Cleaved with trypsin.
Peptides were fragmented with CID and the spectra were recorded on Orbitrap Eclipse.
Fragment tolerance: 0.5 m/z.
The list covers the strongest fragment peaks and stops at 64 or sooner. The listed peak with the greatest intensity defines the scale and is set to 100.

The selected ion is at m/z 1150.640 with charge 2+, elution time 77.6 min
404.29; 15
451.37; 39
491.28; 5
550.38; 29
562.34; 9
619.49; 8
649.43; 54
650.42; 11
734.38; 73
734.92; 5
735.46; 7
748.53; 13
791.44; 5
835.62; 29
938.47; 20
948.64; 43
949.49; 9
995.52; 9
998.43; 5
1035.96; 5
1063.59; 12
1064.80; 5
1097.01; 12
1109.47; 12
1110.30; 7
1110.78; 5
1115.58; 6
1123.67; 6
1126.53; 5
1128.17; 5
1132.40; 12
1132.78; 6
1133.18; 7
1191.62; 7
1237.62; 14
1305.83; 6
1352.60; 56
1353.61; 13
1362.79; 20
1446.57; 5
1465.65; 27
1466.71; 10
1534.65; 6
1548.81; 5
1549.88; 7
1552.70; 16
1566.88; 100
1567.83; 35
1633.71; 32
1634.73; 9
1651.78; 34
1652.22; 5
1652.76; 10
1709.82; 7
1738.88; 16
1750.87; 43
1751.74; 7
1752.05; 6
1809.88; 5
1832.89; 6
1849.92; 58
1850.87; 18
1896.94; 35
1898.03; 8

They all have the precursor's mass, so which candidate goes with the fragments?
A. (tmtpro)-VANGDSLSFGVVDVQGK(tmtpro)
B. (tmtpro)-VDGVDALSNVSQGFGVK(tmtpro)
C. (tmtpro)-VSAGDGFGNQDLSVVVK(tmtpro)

Choice C ((tmtpro)-VSAGDGFGNQDLSVVVK(tmtpro)). The matched b and y ions number 7 for A, 7 for B and 30 for C.

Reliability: 99%
Interpreted peaks: y1 (451.37); y2 (550.38); y3 (649.43); y4 (748.53); y5 (835.62); y6 (948.64); y7 (1063.59); y8 (1191.62); y9 (1305.83); y10 (1362.79); y12 (1566.88); y14 (1738.88); y15 (1809.88); y16 (1896.94); b1 (404.29); b2 (491.28); b3 (562.34); b4 (619.49); b5 (734.38); b6 (791.44); b7 (938.47); b8 (995.52); b9 (1109.47); b10 (1237.62); b11 (1352.60); b12 (1465.65); b13 (1552.70); b14 (1651.78); b15 (1750.87); b16 (1849.92); y12-18 (1548.81); y12-17 (1549.88); b13-18 (1534.65); b14-18 (1633.71); b16-17 (1832.89); y3 isotope (650.42); y6 isotope (949.49); b9 isotope (1110.30); b11 isotope (1353.61); b12 isotope (1466.71); y12 isotope (1567.83); b14-18 isotope (1634.73); b15 isotope (1751.74); b16 isotope (1850.87); y16 isotope (1898.03)